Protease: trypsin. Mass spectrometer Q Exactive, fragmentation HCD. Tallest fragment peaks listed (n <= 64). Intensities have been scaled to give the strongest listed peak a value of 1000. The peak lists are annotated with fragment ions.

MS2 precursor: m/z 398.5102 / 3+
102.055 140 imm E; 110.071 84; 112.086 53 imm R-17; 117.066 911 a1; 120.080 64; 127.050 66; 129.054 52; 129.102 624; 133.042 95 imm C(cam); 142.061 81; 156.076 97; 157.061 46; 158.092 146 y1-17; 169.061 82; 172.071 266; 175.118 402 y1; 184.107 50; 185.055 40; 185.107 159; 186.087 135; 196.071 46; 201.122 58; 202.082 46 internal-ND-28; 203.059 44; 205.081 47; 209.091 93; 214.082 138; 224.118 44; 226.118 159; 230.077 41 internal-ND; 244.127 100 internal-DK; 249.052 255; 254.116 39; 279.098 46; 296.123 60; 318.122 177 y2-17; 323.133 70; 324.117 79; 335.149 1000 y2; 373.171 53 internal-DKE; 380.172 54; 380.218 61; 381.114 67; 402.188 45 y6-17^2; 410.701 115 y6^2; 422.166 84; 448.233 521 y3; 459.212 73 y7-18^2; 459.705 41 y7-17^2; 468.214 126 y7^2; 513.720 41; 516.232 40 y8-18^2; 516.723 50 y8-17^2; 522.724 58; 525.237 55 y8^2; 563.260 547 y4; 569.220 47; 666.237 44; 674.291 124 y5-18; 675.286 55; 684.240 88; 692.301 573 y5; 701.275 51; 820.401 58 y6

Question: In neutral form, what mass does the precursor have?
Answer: Evaluating 3 × (m/z − 1.00728) gives 1192.509 Da.

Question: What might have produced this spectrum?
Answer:
1) [+57.0215]-SNDKEDLC[+57.0215]R (prob. 0.90)